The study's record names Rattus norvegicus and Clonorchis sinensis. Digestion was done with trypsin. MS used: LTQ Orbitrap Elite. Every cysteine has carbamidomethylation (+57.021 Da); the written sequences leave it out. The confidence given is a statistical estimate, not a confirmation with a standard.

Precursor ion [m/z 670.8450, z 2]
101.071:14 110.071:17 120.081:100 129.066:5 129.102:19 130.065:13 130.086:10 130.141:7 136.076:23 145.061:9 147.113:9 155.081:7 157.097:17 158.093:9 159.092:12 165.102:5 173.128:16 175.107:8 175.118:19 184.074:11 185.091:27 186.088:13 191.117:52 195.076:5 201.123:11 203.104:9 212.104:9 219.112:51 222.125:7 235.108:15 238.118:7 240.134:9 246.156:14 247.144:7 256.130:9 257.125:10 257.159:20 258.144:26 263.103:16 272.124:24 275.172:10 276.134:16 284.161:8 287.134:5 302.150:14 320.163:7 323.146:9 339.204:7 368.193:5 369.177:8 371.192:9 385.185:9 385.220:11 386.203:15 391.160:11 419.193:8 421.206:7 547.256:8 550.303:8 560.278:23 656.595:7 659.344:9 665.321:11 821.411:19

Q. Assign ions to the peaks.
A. {"147.113": "y1", "275.172": "y2", "550.303": "y4", "665.321": "y5", "821.411": "y7", "219.112": "b2", "320.163": "b3", "421.206": "b4", "129.102": "y1-H2O", "130.086": "y1-NH3", "257.159": "y2-H2O", "258.144": "y2-NH3", "385.220": "y3-H2O", "386.203": "y3-NH3", "302.150": "b3-H2O", "191.117": "a2", "272.124": "GVD internal", "371.192": "VGVD internal", "391.160": "DFQ internal", "419.193": "GVDF internal", "101.071": "Imm-Q", "120.081": "Imm-F"}

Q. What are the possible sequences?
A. FATTVGVDFQQK, confident, 99%

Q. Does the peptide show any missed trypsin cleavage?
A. No missed sites.

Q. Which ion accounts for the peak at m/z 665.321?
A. m/z 665.321 is identified as y5, representing the last 5 residues (DFQQK), charge 1+.